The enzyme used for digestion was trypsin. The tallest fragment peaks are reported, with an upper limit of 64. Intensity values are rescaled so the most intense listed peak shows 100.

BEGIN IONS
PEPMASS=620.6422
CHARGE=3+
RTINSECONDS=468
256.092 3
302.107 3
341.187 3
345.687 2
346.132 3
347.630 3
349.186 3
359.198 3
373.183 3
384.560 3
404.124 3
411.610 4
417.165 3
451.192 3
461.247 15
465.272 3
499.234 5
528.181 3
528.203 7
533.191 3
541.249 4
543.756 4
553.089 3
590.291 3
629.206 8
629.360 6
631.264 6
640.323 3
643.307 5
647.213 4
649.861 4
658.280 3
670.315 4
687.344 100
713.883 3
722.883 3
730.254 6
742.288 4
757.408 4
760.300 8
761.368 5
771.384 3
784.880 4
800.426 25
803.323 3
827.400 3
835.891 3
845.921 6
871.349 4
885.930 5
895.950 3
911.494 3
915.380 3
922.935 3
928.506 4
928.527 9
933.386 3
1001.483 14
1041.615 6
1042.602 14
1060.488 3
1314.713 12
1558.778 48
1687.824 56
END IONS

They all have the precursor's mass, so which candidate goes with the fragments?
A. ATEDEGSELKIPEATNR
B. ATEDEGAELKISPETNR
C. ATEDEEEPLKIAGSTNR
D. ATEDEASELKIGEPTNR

Option A. A count of matched b and y ions gives 11 for A, 4 for B, 4 for C and 4 for D.

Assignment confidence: 0.99
Ion assignments: 373.183: y3-NH3 | 417.165: b4 | 461.247: y4 | 528.203: b5-H2O | 590.291: y5 | 670.315: y6-NH3 | 687.344: y6 | 771.384: y14-NH3 2+ | 800.426: y7 | 835.891: y15-NH3 2+ | 885.930: y16-H2O 2+ | 911.494: y8-NH3 | 928.527: y8 | 1041.615: y9 | 1060.488: b10 | 1314.713: y12 | 1558.778: y14 | 1687.824: y15